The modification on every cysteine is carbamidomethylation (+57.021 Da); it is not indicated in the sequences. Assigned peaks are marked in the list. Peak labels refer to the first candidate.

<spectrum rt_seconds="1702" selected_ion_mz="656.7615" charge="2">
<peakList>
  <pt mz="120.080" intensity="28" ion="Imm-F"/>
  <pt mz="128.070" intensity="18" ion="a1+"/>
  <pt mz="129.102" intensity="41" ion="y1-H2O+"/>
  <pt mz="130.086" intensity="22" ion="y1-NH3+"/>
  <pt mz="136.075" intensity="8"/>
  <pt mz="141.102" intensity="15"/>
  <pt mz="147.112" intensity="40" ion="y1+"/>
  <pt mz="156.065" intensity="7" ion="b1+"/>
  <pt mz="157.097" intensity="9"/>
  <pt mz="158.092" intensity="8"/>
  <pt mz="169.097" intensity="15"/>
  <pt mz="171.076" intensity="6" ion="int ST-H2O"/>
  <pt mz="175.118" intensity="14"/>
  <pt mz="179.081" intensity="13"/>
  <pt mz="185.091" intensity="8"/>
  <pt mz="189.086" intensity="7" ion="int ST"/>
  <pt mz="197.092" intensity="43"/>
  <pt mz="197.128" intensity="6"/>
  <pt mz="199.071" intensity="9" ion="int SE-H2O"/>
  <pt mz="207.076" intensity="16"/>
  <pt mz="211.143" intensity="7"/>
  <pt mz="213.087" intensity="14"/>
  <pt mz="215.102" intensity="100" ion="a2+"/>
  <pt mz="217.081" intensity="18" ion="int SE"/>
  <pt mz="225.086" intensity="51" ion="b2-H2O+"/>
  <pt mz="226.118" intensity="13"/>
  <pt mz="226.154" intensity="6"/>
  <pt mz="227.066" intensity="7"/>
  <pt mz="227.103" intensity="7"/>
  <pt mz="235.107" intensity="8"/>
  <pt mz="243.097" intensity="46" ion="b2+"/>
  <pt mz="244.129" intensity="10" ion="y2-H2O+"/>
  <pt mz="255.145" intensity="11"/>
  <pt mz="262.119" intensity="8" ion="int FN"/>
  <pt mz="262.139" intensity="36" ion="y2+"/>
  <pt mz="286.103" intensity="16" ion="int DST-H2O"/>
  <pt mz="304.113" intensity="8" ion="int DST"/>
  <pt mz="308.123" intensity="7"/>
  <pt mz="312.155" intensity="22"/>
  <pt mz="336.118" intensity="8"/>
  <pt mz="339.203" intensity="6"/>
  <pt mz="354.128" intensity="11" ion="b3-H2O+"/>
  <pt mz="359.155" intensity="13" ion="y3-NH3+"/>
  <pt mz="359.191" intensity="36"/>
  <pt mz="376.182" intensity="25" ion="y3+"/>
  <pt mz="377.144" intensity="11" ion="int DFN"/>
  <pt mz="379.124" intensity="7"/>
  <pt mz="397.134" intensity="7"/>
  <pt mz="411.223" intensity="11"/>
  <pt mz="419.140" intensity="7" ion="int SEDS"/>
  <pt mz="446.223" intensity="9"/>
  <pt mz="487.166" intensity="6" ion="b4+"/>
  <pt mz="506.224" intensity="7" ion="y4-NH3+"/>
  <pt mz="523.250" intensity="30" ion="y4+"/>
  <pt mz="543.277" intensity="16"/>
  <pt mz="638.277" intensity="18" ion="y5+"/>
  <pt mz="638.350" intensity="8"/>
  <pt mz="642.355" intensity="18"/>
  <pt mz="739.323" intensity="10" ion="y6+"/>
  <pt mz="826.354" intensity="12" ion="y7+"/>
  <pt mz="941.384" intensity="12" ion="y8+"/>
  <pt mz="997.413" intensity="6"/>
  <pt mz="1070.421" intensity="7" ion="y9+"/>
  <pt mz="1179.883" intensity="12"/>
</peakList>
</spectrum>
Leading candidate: [+26.0157]-ESEDSTDFNDK
Confidence: 0.90
Theoretical neutral mass: 1311.5103 Da
Precursor mass error: -1.4 ppm
Explained intensity: 61%
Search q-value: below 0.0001
Protein's organism: Homo sapiens
Precursor neutral mass: 1311.508 Da
Stretches of unproven order: none

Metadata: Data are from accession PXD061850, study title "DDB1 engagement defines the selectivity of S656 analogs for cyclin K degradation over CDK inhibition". The sample is from Homo sapiens. Sample details: strain: OCI-AML5; material: cells. Proteolysis was carried out with trypsin. Instrument = Q Exactive HF; fragmentation = HCD.